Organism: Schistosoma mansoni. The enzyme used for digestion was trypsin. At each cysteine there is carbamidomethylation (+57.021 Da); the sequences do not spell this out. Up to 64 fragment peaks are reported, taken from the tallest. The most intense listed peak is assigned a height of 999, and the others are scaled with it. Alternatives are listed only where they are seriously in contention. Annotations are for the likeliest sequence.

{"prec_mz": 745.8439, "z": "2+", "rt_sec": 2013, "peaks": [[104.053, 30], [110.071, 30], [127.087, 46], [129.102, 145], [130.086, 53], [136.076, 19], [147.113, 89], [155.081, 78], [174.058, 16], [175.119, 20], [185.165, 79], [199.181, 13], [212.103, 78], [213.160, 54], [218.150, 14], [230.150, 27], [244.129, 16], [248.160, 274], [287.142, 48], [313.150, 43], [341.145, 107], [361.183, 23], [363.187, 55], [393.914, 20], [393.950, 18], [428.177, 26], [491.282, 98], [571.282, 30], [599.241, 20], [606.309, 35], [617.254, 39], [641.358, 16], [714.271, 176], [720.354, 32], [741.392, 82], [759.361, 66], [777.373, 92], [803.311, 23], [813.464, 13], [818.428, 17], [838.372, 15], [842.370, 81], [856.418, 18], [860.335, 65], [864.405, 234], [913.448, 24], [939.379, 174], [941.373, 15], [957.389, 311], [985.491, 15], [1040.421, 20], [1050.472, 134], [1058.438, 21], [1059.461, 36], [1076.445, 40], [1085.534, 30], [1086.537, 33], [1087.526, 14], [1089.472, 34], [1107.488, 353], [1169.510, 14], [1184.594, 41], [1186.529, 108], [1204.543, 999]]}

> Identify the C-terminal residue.
Residue: lysine (K).

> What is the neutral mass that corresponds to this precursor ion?
Computed: 1489.673 Da. Method: (m/z − 1.00728) × 2.

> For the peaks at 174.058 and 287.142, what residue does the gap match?
The spacing comes out at 113.084. That corresponds to leucine or isoleucine (L/I), residue mass 113.084.

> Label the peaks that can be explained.
1204.54 -> y12; 1107.49 -> y11; 248.16 -> y2; 864.41 -> y8; 129.10 -> y1-H2O; 1050.47 -> y10; 1186.53 -> y12-H2O; 341.15 -> internal-PGGE; 491.28 -> y4; 777.37 -> y7; 147.11 -> y1; 155.08 -> internal-PG; 212.10 -> internal-PGG; 759.36 -> y7-H2O; 363.19 -> y3; 130.09 -> y1-NH3; 287.14 -> b2; 127.09 -> internal-PG-CO; 606.31 -> y5; 1089.47 -> y11-H2O; 720.35 -> y6; 104.05 -> immonium M; 230.15 -> y2-H2O; 428.18 -> internal-PGGES; 174.06 -> b1; 244.13 -> internal-DK

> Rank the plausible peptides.
(+42.01)-MIPGGESGNDKDTK (0.99)

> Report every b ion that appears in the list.
b1 and b2.